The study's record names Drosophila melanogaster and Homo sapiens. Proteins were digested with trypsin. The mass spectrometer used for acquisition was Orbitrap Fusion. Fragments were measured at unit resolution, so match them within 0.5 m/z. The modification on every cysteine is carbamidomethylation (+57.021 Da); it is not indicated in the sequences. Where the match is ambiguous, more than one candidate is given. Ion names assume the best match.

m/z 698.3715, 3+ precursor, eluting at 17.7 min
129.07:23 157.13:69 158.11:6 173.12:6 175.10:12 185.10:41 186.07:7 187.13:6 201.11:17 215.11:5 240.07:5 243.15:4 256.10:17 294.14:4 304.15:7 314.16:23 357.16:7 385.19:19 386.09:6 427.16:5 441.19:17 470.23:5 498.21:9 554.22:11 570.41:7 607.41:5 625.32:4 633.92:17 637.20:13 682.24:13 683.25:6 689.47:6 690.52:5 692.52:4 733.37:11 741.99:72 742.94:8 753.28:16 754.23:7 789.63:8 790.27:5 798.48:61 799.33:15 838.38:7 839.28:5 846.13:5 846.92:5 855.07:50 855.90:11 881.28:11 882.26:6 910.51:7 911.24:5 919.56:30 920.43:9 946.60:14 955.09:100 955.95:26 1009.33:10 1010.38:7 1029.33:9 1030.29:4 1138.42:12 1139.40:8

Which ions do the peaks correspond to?
157.13 -> a2 or y1-18, 175.10 -> y1, 185.10 -> b2, 256.10 -> b3, 304.15 -> y2, 357.16 -> a4, 385.19 -> b4, 386.09 -> b4 13C, 441.19 -> y3, 498.21 -> b5, 554.22 -> y4, 633.92 -> y10^2, 637.20 -> y16^3, 682.24 -> y5, 683.25 -> y5 13C, 741.99 -> y12^2, 753.28 -> y6, 754.23 -> y6 13C, 798.48 -> y13^2, 855.07 -> y14^2, 881.28 -> y7, 882.26 -> y7 13C, 910.51 -> y15-18^2, 919.56 -> y15^2, 955.09 -> y16^2, 1009.33 -> y8, 1010.38 -> y8 13C, 1138.42 -> y9, 1139.40 -> y9 13C

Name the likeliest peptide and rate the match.
AIAELISEKEQQAQLHER (99%)

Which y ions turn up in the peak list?
y1, y2, y3, y4, y5, y6, y7, y8, y9, y10, y12, y13, y14, y15 and y16.

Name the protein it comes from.
Transforming acidic coiled-coil protein, isoform K (tacc, A0A0B4JD97, Drosophila melanogaster), residues 1163 to 1180 (not unique: other genes encoding it, 1).

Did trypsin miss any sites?
missed=1; after K9.